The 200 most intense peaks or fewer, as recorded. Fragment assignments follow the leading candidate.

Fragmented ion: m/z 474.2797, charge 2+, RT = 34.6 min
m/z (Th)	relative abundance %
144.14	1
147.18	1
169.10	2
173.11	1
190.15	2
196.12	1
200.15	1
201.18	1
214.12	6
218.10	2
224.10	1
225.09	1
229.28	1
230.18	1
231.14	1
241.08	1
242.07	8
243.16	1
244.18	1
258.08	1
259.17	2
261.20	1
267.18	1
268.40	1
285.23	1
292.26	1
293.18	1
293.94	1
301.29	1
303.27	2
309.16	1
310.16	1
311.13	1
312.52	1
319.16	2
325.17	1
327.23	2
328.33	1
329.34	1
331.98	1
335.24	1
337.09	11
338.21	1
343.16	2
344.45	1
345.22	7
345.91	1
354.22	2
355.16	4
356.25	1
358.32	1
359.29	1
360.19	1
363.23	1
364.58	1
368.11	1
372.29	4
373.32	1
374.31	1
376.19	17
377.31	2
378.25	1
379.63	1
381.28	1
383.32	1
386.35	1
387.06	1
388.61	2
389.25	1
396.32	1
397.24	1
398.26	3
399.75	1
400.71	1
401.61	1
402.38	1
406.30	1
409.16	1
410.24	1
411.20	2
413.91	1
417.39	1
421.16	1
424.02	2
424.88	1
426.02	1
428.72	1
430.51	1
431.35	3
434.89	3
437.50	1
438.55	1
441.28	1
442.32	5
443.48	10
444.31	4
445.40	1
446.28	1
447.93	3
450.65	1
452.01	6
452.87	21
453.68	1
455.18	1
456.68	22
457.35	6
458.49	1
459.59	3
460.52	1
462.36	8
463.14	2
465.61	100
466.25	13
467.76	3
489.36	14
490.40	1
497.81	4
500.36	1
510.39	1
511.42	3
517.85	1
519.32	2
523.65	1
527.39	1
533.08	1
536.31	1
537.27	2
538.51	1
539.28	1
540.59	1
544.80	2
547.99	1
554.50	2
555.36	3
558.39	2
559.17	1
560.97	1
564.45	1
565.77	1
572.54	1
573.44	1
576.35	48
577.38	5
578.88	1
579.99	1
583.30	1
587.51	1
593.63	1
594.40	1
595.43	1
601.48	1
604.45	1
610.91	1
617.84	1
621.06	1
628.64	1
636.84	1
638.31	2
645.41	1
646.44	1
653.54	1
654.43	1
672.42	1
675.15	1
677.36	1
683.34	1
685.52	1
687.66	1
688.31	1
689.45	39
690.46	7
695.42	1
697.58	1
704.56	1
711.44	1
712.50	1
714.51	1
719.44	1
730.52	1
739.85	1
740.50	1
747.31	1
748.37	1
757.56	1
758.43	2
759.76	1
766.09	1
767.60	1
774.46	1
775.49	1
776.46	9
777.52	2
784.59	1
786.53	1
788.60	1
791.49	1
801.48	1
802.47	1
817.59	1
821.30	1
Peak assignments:
- 319.16: y3
- 376.19: y4
- 489.36: y5
- 576.35: y6
- 689.45: y7
- 345.22: y7²⁺
- 776.46: y8
- 259.17: b2
- 372.29: b3
- 758.43: y8-H2O
- 242.07: b2-NH3
- 354.22: b3-H2O
- 355.16: b3-NH3
- 442.32: b4-NH3
- 555.36: b5-NH3
- 465.61: precursor-H2O²⁺
- 466.25: precursor-NH3²⁺
- 356.25: b3-NH3+i
- 373.32: b3+i
- 377.31: y4+i
- 490.40: y5+i
- 577.38: y6+i
- 690.46: y7+i
- 777.52: y8+i
Interpretation: [Carbamyl]-KSISLGTAK (70%); alternatively K[Carbamyl]SISLGTAK (20%)
Too few site-determining ions to place the modification firmly.
Taxon: Bacillus subtilis

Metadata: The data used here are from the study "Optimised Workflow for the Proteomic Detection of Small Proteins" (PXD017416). Sample source (organism): Bacillus subtilis subsp. subtilis str. 168. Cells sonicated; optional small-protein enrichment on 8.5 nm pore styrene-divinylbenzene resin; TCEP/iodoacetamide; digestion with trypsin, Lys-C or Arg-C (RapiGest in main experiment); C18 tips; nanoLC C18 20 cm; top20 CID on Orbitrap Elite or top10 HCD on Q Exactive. Recorded for this sample: strain: 168 trp+; material: cells; extract: Lys-C digest; method: LTQ Orbitrap Elite, CID. Enzyme: trypsin. Note that fragmentation was by CID. Fragments were measured at unit resolution, so match them within 0.5 m/z.